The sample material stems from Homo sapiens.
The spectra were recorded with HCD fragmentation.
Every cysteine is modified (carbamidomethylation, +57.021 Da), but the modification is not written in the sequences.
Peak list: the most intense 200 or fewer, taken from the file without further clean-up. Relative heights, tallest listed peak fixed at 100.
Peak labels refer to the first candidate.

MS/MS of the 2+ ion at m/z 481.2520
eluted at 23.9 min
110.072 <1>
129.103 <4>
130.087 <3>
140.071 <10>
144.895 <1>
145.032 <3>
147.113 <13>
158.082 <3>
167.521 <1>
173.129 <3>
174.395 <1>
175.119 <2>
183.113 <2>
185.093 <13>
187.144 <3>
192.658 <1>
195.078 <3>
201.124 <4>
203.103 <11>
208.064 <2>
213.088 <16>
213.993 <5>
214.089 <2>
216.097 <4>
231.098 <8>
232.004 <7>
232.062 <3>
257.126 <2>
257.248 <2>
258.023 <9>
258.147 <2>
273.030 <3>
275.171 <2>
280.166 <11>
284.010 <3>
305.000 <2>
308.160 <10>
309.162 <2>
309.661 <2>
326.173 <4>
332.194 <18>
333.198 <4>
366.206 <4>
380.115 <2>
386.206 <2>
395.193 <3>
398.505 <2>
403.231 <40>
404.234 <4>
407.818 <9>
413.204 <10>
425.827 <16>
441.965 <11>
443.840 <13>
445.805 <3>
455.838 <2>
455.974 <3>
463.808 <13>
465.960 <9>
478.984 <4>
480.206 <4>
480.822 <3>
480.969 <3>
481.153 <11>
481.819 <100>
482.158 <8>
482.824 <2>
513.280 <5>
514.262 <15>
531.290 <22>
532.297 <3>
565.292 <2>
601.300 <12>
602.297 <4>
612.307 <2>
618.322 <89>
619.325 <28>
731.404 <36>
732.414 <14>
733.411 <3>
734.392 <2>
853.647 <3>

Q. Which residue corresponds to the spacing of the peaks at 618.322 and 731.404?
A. They sit 113.082 apart, and that matches leucine or isoleucine (L/I) (residue mass 113.084).

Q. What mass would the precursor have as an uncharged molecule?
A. Mass (neutral) 960.489 Da, computed as (m/z − 1.00728) × 2.

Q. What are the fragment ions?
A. y1 +K 147.11; y2 +Q 275.17; y3 +G 332.19; y4 +A 403.23; y5 +Q 531.29; y6 +S 618.32; y7 +L 731.40; y7(2+) 366.21; b2 +ET 231.10; y1-H2O 129.10; y1-NH3 130.09; y2-NH3 258.15; y4-NH3 386.21; y5-NH3 514.26; y6-NH3 601.30; b2-H2O 213.09; b3-H2O 326.17; b4-H2O 413.20; a2 203.10; LS-CO internal 173.13; LS-H2O internal 183.11; LS internal 201.12; SQ internal 216.10; QAG internal 257.13; b2-H2O+i 214.09; y3+i 333.20; y4+i 404.23; y5+i 532.30; y6+i 619.33

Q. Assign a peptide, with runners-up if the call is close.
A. ETLSQAGQK (0.99)